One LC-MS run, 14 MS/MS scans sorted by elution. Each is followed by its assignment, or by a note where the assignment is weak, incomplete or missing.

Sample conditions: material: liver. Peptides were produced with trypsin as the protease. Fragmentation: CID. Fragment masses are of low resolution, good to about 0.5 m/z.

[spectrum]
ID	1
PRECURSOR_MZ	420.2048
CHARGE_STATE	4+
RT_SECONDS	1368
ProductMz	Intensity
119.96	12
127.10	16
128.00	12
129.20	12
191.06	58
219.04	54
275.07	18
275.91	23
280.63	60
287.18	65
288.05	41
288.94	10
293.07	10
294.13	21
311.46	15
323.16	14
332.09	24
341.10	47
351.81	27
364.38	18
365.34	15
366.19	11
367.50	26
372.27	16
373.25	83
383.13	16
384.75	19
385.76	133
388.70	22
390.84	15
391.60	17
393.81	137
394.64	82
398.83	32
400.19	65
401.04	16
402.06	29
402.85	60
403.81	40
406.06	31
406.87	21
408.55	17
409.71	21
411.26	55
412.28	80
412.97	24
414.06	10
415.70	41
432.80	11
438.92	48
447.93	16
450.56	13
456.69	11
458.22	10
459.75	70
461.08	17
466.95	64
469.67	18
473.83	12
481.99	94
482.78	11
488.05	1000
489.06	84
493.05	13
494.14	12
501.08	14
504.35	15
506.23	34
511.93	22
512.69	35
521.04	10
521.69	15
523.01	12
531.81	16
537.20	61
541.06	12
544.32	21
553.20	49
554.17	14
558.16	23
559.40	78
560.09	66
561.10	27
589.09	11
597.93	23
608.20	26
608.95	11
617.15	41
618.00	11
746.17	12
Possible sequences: {"[Carbamidomethyl]-HHLDGETEEERIR": "tentative", "HH[Carbamidomethyl]LDGETEEERIR": "speculative", "H[Carbamidomethyl]HLDGETEEERIR": "speculative"}
Ion assignments, taking the likeliest candidate: 332.09 -> b2

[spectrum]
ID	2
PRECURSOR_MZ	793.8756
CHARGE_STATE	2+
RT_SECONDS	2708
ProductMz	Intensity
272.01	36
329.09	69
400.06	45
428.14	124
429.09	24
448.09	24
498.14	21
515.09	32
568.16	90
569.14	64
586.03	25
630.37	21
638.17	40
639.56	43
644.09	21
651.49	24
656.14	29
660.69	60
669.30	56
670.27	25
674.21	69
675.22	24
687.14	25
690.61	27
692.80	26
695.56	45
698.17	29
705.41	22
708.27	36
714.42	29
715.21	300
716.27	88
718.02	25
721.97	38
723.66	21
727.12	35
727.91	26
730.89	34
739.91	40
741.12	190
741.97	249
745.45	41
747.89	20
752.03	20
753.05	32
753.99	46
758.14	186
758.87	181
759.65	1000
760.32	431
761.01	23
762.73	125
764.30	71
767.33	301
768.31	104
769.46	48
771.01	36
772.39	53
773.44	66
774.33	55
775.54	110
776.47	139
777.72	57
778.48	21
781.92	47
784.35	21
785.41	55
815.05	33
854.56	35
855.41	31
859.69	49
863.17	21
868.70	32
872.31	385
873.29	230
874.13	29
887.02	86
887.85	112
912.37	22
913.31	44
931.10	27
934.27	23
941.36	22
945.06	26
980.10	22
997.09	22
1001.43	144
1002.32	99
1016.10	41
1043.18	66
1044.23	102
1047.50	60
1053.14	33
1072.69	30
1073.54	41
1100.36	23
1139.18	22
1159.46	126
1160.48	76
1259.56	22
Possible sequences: {"[Carbamidomethyl]-VDGVSAEPTPESWR": "fair"}
Ion assignments: 448.09 -> y3; 674.21 -> y5; 872.31 -> y7; 1001.43 -> y8; 1159.46 -> y10; 272.01 -> b2; 329.09 -> b3; 428.14 -> b4; 515.09 -> b5; 715.21 -> b7; 913.31 -> b9; 568.16 -> b6-H2O; 400.06 -> a4; 429.09 -> b4 13C; 675.22 -> y5 13C; 716.27 -> b7 13C; 873.29 -> y7 13C; 1002.32 -> y8 13C; 1160.48 -> y10 13C

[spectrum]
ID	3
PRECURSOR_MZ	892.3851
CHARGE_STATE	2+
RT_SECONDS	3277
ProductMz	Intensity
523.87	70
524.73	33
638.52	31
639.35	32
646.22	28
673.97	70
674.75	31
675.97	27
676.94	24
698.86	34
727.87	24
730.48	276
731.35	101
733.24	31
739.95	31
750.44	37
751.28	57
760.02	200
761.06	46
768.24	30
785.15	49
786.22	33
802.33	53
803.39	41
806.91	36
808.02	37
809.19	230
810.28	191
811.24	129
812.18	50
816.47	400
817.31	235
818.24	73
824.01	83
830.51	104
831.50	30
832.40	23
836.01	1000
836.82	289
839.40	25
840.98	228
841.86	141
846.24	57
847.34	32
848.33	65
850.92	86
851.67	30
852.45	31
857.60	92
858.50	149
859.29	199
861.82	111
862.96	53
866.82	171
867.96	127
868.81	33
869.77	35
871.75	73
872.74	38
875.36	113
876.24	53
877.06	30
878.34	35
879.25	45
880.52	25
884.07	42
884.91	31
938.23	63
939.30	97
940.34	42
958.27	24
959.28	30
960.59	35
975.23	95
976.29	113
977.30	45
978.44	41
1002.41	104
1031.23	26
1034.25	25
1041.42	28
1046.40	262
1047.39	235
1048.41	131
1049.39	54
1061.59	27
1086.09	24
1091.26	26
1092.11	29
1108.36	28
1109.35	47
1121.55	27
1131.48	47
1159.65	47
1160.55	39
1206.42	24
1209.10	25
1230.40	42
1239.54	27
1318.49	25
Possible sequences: none found

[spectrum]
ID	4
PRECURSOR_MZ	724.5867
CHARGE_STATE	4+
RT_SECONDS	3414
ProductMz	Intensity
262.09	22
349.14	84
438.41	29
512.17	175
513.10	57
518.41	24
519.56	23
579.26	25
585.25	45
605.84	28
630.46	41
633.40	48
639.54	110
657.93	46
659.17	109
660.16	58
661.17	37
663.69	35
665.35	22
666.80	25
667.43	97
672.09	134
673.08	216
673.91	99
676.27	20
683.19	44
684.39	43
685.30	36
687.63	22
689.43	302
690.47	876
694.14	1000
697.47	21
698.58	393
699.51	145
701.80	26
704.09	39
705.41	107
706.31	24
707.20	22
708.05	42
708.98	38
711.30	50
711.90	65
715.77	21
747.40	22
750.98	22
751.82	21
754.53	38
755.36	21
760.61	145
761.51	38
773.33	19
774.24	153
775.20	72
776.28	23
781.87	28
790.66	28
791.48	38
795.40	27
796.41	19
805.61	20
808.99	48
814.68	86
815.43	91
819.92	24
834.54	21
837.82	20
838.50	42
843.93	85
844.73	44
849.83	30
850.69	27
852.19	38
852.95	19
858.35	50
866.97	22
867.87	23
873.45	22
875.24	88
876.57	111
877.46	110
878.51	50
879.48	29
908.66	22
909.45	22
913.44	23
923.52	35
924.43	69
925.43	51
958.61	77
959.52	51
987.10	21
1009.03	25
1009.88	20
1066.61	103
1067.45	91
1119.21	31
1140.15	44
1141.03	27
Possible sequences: {"AFTSQASATMHLPATIGD[Carbamidomethyl]YTDFYSSR": "tentative", "AFTSQASATMH[Carbamidomethyl]LPATIGDYTDFYSSR": "speculative"}
Ion assignments, taking the likeliest candidate: 262.09 -> y2; 349.14 -> y3; 512.17 -> y4; 659.17 -> y5; 774.24 -> y6; 875.24 -> y7; 690.47 -> y11++; 1066.61 -> y18++; 814.68 -> b16++; 513.10 -> y4 13C; 660.16 -> y5 13C; 775.20 -> y6 13C

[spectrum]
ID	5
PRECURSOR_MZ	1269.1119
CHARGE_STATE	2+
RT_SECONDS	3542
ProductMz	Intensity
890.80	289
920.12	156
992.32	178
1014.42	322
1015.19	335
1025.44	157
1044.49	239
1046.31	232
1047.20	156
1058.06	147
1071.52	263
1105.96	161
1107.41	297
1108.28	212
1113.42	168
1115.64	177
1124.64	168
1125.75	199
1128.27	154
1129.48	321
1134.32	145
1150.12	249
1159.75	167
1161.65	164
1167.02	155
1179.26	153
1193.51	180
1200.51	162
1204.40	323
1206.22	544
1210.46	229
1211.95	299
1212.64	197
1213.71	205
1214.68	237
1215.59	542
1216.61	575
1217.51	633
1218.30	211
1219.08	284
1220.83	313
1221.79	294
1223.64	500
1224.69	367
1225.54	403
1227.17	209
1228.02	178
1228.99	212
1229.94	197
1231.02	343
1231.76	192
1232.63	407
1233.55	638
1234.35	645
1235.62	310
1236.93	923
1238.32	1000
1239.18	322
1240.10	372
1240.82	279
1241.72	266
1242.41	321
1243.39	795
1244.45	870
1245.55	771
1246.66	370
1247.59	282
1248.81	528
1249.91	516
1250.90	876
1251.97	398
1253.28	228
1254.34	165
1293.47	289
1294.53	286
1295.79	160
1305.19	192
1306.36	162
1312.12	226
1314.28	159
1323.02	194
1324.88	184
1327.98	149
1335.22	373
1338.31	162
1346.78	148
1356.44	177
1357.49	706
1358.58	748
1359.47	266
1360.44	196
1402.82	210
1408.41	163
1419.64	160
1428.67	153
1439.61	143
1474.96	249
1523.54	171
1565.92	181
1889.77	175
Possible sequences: {"HWHADLRPDDSPLEAGLAFTC[Carbamidomethyl]K as its M+1 isotope": "speculative"}
Ion assignments: 1293.47 -> y12; 1889.77 -> y17; 1243.39 -> b10; 1225.54 -> b10-H2O; 1294.53 -> y12 13C

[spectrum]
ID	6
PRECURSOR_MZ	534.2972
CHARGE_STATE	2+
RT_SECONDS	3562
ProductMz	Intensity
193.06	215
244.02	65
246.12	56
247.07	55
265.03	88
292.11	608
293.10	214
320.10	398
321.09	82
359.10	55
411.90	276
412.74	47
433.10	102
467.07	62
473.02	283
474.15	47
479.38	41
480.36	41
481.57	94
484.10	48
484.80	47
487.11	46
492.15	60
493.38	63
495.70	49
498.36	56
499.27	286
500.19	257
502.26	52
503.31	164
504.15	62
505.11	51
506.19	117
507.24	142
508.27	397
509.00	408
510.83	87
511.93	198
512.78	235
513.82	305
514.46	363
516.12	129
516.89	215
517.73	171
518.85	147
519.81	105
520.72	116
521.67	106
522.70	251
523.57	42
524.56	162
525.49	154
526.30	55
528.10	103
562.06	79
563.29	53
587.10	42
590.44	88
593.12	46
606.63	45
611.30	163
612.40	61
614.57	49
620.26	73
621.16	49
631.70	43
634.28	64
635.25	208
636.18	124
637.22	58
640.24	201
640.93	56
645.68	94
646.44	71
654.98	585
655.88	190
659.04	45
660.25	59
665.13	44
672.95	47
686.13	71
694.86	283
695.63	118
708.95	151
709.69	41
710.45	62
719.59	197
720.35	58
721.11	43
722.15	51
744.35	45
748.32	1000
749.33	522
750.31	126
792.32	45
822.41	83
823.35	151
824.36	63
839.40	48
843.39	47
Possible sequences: {"[Carbamidomethyl]-YVIEFIAR": "speculative"}
Ion assignments: 246.12 -> y2; 359.10 -> y3; 506.19 -> y4; 635.25 -> y5; 748.32 -> y6; 320.10 -> b2; 433.10 -> b3; 562.06 -> b4; 822.41 -> b6; 193.06 -> a1; 292.11 -> a2; 749.33 -> y6 13C

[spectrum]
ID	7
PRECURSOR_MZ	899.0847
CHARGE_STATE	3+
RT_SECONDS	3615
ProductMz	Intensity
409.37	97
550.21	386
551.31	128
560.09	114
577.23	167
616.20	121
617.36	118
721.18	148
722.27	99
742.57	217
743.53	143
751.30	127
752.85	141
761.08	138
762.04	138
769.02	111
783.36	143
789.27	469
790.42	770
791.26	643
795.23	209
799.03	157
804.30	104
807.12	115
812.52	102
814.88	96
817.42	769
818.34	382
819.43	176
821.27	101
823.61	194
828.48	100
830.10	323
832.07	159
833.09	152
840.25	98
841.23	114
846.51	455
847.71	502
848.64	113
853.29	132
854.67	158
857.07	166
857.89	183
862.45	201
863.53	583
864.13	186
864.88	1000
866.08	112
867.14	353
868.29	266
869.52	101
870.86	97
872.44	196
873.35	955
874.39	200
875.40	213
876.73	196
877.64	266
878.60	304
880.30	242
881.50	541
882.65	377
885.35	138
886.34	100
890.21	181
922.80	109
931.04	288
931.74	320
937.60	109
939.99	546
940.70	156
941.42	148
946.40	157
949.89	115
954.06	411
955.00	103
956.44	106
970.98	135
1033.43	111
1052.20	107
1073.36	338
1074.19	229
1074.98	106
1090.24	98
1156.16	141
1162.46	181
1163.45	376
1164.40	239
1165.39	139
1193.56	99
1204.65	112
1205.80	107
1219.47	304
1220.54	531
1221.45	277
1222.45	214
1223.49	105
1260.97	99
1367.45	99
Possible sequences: {"[Carbamidomethyl]-YNSHMVPEDGTLTC[Carbamidomethyl]SEPGIYVLR": "tentative", "YNSH[Carbamidomethyl]MVPEDGTLTC[Carbamidomethyl]SEPGIYVLR": "speculative"}
Ion assignments, taking the likeliest candidate: 550.21 -> y4; 817.42 -> y7; 946.40 -> y8; 1033.43 -> y9; 1193.56 -> y10; 783.36 -> y14++; 954.06 -> y17++; 789.27 -> b6; 875.40 -> b15++; 939.99 -> b16++; 1073.36 -> b19++; 1204.65 -> b21++; 1260.97 -> b22++; 832.07 -> b14++ or y15-H2O++; 551.31 -> y4 13C; 818.34 -> y7 13C

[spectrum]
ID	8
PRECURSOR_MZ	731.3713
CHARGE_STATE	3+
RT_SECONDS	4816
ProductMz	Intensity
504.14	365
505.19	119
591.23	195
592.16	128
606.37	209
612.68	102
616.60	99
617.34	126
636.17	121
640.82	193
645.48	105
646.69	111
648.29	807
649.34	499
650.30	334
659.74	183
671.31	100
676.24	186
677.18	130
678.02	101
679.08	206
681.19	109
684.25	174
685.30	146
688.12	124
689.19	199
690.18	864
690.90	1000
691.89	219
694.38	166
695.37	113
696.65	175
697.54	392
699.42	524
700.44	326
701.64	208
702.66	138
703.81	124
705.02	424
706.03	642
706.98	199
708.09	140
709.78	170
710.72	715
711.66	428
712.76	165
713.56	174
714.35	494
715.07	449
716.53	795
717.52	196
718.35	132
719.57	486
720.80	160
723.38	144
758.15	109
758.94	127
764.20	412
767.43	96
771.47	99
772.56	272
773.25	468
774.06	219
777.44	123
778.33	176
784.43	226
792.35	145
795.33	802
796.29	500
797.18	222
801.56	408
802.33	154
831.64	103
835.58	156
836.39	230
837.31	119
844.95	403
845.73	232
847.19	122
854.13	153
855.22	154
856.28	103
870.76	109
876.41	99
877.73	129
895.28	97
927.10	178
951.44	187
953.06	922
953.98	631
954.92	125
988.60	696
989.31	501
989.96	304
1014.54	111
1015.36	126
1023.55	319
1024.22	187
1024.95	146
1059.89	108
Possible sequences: {"[Carbamidomethyl]-AVIGDHGDEIFSVFGSPFLK": "tentative", "AVIGDH[Carbamidomethyl]GDEIFSVFGSPFLK": "speculative", "AVIGD[Carbamidomethyl]HGDEIFSVFGSPFLK": "speculative", "AVIGDHGDE[Carbamidomethyl]IFSVFGSPFLK": "speculative"}
Ion assignments, taking the likeliest candidate: 504.14 -> y4; 591.23 -> y5; 648.29 -> y6; 795.33 -> y7; 951.44 -> b9; 606.37 -> b11++; 699.42 -> b13++; 773.25 -> b14++; 801.56 -> b15++; 844.95 -> b16++; 1023.55 -> b19++; 505.19 -> y4 13C; 796.29 -> y7 13C

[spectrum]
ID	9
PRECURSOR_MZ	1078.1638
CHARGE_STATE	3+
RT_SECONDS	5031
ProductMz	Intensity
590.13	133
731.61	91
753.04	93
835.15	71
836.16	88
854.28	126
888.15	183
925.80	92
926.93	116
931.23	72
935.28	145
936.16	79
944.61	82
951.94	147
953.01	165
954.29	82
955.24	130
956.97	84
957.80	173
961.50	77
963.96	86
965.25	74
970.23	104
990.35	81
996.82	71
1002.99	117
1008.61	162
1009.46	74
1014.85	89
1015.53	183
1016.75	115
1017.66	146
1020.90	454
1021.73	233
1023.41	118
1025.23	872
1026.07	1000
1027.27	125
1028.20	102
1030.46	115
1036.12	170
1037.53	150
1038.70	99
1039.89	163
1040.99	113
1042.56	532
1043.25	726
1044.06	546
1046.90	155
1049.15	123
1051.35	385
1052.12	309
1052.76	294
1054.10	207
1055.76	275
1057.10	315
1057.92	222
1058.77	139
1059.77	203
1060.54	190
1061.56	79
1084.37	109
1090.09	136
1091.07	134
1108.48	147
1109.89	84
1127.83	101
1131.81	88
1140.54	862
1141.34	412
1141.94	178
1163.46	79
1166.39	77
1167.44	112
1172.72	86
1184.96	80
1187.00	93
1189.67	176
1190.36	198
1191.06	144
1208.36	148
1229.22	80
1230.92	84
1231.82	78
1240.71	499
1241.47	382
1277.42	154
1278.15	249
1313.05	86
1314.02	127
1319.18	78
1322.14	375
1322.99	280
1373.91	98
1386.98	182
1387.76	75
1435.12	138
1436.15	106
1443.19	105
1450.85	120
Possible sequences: {"TAC[Carbamidomethyl]QEYTVTEFQPLYYVAESFN[Deamidated]DAKEK": "fair"}
Ion assignments: 888.15 -> y15++; 951.94 -> y16++; 1025.23 -> y17++; 1090.09 -> y18++; 1140.54 -> y19++; 1190.36 -> y20++; 1240.71 -> y21++; 1386.98 -> y23++; 1450.85 -> y24++; 1020.90 -> y25+++; 854.28 -> b7; 835.15 -> b14++; 1191.06 -> b20++; 1166.39 -> b10-NH3; 590.13 -> b5 or y5; 1322.14 -> y22++ or b22++

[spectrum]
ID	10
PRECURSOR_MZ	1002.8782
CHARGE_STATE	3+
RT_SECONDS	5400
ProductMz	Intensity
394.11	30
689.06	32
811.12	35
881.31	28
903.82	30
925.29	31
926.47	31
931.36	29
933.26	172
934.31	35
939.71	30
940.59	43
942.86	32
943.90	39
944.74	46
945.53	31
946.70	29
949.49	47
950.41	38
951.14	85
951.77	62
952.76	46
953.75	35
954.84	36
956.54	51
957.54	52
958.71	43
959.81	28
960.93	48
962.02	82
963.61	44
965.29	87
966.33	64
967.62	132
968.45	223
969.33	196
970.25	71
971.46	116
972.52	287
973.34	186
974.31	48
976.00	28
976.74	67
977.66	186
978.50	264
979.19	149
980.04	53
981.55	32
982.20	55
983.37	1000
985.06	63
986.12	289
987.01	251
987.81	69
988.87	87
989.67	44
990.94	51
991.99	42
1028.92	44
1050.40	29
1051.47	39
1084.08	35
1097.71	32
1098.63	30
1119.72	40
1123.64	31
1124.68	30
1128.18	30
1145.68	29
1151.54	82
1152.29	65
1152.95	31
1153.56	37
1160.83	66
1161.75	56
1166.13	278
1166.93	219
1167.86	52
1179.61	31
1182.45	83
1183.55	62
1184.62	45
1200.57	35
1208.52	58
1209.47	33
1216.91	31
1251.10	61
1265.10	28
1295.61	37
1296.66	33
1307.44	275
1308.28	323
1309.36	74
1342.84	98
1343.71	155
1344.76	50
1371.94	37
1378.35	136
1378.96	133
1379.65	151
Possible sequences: {"[Carbamidomethyl]-GHAAPILYAVWAEAGFLPEAELLNLRK": "speculative", "GH[Carbamidomethyl]AAPILYAVWAEAGFLPEAELLNLRK": "speculative"}
Ion assignments, taking the likeliest candidate: 956.54 -> y8; 979.19 -> y17++; 1307.44 -> y23++; 1342.84 -> y24++; 1378.35 -> y25++; 965.29 -> y26+++; 394.11 -> b4; 1343.71 -> b25-H2O++; 1182.45 -> y10 or b22++

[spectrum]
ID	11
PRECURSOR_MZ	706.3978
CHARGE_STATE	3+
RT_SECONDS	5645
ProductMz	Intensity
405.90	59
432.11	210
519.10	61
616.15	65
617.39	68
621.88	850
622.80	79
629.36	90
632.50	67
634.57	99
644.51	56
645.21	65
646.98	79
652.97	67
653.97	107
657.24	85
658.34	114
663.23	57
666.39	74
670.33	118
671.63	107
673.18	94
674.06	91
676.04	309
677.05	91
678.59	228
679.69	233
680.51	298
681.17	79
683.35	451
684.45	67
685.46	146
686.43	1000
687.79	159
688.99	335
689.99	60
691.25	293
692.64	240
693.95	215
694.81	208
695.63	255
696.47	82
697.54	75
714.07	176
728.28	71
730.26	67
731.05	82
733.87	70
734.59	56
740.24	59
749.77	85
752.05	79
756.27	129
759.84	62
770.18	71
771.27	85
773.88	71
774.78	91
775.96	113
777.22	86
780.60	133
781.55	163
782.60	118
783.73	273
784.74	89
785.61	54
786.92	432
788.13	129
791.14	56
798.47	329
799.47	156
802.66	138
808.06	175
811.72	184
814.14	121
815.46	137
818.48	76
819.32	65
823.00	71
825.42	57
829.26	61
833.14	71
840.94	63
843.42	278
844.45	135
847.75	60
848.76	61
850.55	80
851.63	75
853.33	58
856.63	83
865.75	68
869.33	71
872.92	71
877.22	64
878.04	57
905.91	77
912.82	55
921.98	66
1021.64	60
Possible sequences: {"[Carbamidomethyl]-ANYLASPPLVIAYAIAGTVR": "tentative"}
Ion assignments: 432.11 -> y4; 850.55 -> y8; 856.63 -> y17++; 634.57 -> b12++; 808.06 -> b15++; 843.42 -> b16++ or a8

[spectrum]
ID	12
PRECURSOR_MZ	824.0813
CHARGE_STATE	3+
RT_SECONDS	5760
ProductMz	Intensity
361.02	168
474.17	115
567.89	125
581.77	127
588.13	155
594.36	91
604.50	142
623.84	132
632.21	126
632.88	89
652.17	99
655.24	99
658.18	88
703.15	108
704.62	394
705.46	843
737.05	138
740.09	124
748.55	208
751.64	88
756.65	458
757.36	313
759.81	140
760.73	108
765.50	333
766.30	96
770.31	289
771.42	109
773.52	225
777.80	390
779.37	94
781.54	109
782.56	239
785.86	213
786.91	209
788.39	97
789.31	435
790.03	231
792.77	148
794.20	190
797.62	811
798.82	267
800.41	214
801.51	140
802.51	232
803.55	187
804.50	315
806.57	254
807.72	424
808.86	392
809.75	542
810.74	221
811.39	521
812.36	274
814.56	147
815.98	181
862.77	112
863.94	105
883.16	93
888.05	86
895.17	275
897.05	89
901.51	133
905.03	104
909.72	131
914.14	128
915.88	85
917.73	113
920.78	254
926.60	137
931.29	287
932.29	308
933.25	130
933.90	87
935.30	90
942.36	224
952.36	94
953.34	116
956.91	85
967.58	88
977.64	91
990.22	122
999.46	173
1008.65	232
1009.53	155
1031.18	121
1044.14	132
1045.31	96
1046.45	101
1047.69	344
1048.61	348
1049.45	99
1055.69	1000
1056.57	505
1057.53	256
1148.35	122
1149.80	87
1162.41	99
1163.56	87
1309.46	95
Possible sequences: {"[Carbamidomethyl]-GPFPPVWNPITYLDNNNLWR": "fair"}
Ion assignments: 361.02 -> y2; 474.17 -> y3; 588.13 -> y4; 931.29 -> y7; 759.81 -> y12++; 952.36 -> b8; 581.77 -> b10++; 770.31 -> b13++; 1055.69 -> b18++

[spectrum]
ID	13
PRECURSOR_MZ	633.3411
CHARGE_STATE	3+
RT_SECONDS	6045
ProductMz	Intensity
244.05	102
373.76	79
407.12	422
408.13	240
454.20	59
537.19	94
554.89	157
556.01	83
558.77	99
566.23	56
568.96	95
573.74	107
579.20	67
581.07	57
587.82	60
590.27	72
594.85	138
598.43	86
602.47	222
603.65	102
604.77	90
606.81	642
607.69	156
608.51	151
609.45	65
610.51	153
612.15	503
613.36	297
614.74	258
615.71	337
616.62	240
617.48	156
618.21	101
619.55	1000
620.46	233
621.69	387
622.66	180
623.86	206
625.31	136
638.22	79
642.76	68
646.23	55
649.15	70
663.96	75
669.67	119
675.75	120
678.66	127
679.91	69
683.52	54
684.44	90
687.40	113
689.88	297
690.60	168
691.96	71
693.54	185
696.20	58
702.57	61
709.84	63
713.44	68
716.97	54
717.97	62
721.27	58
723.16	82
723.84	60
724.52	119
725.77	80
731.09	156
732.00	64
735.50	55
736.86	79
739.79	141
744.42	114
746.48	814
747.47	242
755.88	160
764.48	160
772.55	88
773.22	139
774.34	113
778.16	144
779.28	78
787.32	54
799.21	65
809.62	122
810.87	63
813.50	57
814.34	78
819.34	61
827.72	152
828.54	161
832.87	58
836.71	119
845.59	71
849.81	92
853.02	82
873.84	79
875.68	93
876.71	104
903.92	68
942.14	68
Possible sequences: unassigned

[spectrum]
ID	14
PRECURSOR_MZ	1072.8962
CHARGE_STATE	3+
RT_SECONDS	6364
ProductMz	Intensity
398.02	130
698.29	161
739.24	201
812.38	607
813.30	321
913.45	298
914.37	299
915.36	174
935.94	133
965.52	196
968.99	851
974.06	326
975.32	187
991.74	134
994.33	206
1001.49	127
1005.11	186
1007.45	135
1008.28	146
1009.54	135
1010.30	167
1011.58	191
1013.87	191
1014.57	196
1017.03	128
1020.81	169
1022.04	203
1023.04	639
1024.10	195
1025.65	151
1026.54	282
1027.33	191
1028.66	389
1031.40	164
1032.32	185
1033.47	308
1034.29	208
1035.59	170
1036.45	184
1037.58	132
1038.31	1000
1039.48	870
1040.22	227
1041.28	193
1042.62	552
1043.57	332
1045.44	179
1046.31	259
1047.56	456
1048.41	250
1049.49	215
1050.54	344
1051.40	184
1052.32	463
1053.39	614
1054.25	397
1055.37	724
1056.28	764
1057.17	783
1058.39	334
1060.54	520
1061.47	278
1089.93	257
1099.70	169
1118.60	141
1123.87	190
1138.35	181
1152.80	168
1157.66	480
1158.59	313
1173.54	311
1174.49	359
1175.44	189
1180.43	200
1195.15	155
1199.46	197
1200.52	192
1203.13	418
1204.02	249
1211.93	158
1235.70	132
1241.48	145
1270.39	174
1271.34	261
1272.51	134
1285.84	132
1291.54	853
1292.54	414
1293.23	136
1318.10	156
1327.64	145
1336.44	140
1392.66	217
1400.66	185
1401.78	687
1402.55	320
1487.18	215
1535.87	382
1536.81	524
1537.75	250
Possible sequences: {"[Carbamidomethyl]-DGSVPLLAEIFAGGC[Carbamidomethyl]AGGSQVIFTNPLEIVK": "speculative"}
Ion assignments: 698.29 -> y6; 812.38 -> y7; 913.45 -> y8; 1060.54 -> y9; 1173.54 -> y10; 1400.66 -> y12; 974.06 -> y19++; 1009.54 -> y20++; 739.24 -> b7; 1052.32 -> b10; 1199.46 -> b11; 1270.39 -> b12; 1327.64 -> b13; 1152.80 -> b23++; 1203.13 -> b24++; 1535.87 -> b30++; 813.30 -> y7 13C; 1061.47 -> y9 13C